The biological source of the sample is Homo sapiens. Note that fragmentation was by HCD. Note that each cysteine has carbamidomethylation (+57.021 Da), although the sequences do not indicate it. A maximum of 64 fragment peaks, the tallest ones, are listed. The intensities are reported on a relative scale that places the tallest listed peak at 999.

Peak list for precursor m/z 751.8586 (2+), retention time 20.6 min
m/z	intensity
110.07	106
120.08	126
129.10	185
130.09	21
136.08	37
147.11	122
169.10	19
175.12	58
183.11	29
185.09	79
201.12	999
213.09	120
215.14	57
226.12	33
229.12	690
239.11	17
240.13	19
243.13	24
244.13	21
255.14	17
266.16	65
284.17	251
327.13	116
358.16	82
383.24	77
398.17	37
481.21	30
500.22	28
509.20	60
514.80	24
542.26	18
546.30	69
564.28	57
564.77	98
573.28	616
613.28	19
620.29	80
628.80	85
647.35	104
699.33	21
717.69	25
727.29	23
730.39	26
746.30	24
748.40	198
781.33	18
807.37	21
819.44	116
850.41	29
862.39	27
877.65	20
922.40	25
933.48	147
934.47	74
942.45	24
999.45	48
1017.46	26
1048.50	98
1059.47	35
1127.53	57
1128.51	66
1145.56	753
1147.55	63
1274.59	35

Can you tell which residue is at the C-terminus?
K, lysine.

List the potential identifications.
DLEPDNATTYVHK (confident, 99%)

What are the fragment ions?
- y1, 147.11
- y2, 284.17
- y3, 383.24
- y4, 546.30
- y5, 647.35
- y6, 748.40
- y7, 819.44
- y8, 933.48
- y9, 1048.50
- y10, 1145.56
- y10 2+, 573.28
- y11, 1274.59
- b2, 229.12
- b3, 358.16
- y1-H2O, 129.10
- y1-NH3, 130.09
- y2-H2O, 266.16
- y6-H2O, 730.39
- y10-H2O 2+, 564.28
- y10-NH3 2+, 564.77
- y11-H2O 2+, 628.80
- a2, 201.12
- internal PD-CO, 185.09
- internal PD, 213.09
- internal LE-CO, 215.14
- internal LE, 243.13
- internal PDN, 327.13
- internal PDNA, 398.17
- Imm-H, 110.07
- Imm-Y, 136.08

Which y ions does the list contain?
y1, y2, y3, y4, y5, y6, y7, y8, y9, y10 and y11.